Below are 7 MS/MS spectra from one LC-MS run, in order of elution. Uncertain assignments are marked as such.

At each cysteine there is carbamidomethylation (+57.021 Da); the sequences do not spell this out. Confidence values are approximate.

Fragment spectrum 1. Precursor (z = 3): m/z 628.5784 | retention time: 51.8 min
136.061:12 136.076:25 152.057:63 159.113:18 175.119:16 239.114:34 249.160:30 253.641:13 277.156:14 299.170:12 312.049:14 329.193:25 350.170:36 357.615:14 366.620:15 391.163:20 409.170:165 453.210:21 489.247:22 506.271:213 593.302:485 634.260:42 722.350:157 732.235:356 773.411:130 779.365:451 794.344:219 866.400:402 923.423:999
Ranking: {"THS(ph)TSS(ph)SIGSGESPFSR": "speculative", "THS(ph)TS(ph)SSIGSGESPFSR": "speculative", "THSTS(ph)S(ph)SIGSGESPFSR": "speculative", "THS(ph)TSSS(ph)IGSGESPFSR": "speculative"}
Same sequence; the site is what is uncertain.
Peaks accounted for (first sequence): 175.119: y1, 239.114: b2, 253.641: y4++, 453.210: y9-H2O++, 489.247: y4-NH3, 506.271: y4, 593.302: y5, 722.350: y6, 779.365: y7, 866.400: y8, 923.423: y9

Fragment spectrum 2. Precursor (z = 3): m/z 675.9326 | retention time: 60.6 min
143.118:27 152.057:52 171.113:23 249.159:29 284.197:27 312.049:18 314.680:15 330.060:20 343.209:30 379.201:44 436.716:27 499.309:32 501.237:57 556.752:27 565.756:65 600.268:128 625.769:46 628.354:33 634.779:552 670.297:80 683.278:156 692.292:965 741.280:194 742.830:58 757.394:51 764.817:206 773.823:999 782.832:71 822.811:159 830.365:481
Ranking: {"GLLYDS(ph)S(ph)EEDEERPAR": "good", "GLLY(ph)DSS(ph)EEDEERPAR": "speculative"}
Same sequence; the site is what is uncertain.
Elemental formula: C77H122N22O38P2; Cleavages seen: 9 of 15; Organism: Mus musculus
Peaks accounted for (first sequence): 143.118: a2, 171.113: b2, 284.197: b3, 314.680: y5++, 343.209: y3, 379.201: y6++, 436.716: y7++, 499.309: y4, 501.237: y8++, 556.752: y9-H2O++, 565.756: y9++, 600.268: y10-H3PO4++, 628.354: y5, 741.280: y12-H3PO4++, 757.394: y6, 822.811: y13-H3PO4++

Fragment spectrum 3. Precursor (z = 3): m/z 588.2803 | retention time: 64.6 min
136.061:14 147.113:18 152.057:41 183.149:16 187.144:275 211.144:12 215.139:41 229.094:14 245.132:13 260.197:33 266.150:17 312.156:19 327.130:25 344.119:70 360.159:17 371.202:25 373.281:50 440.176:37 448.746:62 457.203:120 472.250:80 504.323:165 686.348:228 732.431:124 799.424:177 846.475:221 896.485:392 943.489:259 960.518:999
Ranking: {"ETNLES(ph)LPLVDTHSK": "tentative", "ET(ph)NLESLPLVDTHSK": "tentative"}
Same sequence; the site is what is uncertain.
Organism: Mus musculus
Peaks accounted for (first sequence): 147.113: y1, 327.130: b3-H2O, 371.202: y3, 448.746: y8++, 472.250: y4, 686.348: y6, 799.424: y7, 896.485: y8

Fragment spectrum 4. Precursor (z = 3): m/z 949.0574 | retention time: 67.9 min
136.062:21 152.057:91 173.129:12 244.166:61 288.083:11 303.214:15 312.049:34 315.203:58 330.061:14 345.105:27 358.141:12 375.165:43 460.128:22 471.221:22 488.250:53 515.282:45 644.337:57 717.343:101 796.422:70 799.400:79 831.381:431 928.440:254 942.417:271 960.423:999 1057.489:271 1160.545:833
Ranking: {"NPYLLS(ph)EEEDGDGDASIENSDAEAPK": "good"}
Elemental formula: C114H174N29O54P; Cleavages seen: 9 of 25; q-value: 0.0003; Organism: Mus musculus
Peaks accounted for: 244.166: y2, 288.083: internal-DGD, 315.203: y3, 345.105: internal-DGDG, 358.141: b3-NH3, 375.165: b3, 471.221: b4-NH3, 488.250: b4, 515.282: y5, 717.343: y7, 799.400: b7-H3PO4, 831.381: y8, 928.440: b8-H3PO4, 942.417: y9-H2O, 960.423: y9, 1057.489: b9-H3PO4, 1160.545: y11

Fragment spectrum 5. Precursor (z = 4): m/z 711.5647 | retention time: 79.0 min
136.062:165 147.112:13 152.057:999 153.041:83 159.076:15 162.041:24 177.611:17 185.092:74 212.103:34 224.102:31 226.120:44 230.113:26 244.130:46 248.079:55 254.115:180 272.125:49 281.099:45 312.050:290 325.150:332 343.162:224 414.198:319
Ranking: {"(ac)-AASAAATAAASAATAASAASGS(ph)PGSGEGSAGGEK": "speculative", "(ac)-AASAAATAAASAATAASAASGSPGSGEGS(ph)AGGEK": "speculative", "(ac)-AASAAATAAASAATAASAASGSPGS(ph)GEGSAGGEK": "speculative"}
Same sequence; the site is what is uncertain.
Peaks accounted for (first sequence): 147.112: y1, 159.076: internal-AS, 185.092: b2, 212.103: internal-ASA-H2O, 230.113: internal-ASA, 244.130: a3, 254.115: b3-H2O, 272.125: b3, 325.150: b4-H2O, 343.162: b4, 414.198: b5

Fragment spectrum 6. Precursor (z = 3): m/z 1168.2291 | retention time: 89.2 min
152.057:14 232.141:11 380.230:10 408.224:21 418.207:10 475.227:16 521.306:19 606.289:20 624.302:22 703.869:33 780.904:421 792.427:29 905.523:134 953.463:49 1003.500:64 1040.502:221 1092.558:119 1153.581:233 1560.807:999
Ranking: {"SLDGAPIGVVDQS(ph)PPGEGSVPGPGVISYTTIQDGR": "tentative", "S(ph)LDGAPIGVVDQSPPGEGSVPGPGVISYTTIQDGR": "speculative"}
Same sequence; the site is what is uncertain.
Peaks accounted for (first sequence): 232.141: y2, 408.224: internal-PGPGV, 475.227: y4, 521.306: internal-PGPGVI, 703.869: y13++, 780.904: y15++, 792.427: b9-H2O, 953.463: y8, 1040.502: y9, 1092.558: y22++, 1153.581: y10, 1560.807: y15

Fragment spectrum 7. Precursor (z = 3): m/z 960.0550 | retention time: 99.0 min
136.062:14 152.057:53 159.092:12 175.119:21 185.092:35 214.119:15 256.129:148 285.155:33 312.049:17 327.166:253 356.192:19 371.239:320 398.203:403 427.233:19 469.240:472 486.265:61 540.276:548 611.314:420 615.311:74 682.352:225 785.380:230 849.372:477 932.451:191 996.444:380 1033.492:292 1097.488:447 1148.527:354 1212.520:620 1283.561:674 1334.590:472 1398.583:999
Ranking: {"(ac)-AAAAAAAAAAGDS(ph)DSWDADTFSM(ox)EDPVR": "fair", "(ac)-AAAAAAAAAAGDSDS(ph)WDADTFSM(ox)EDPVR": "speculative"}
Same sequence; the site is what is uncertain.
Peaks accounted for (first sequence): 159.092: Imm-W, 175.119: y1, 185.092: b2, 214.119: internal-AAA, 256.129: b3, 285.155: internal-AAAA, 327.166: b4, 371.239: y3, 398.203: b5, 469.240: b6, 486.265: y4, 540.276: b7, 611.314: b8, 615.311: y5, 682.352: b9, 785.380: y7-CH4SO, 849.372: y7, 932.451: y8-CH4SO, 996.444: y8, 1033.492: y9-CH4SO, 1097.488: y9, 1148.527: y10-CH4SO, 1212.520: y10, 1283.561: y11, 1334.590: y12-CH4SO, 1398.583: y12

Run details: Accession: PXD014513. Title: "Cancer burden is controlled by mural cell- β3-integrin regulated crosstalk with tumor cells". Species of origin: Mus musculus. The study asks how beta3-integrin on mural cells (pericytes) controls paracrine crosstalk with tumor cells. Phosphoproteomes were compared between wild-type and beta3-integrin-null pericytes, and between B16F0 melanoma cells treated for 24 hours with conditioned medium from wild-type or beta3-integrin-null pericytes. Lysis in 8 M urea, dilution to 2 M with HEPES, trypsin digestion, Oasis-HLB desalting, TiO2 phosphopeptide enrichment; LC-MS/MS on Q Exactive Plus. Conditions of this sample: extract: TiO2 phosphopeptide enrichment. enzyme=trypsin. The data come from Q Exactive Plus.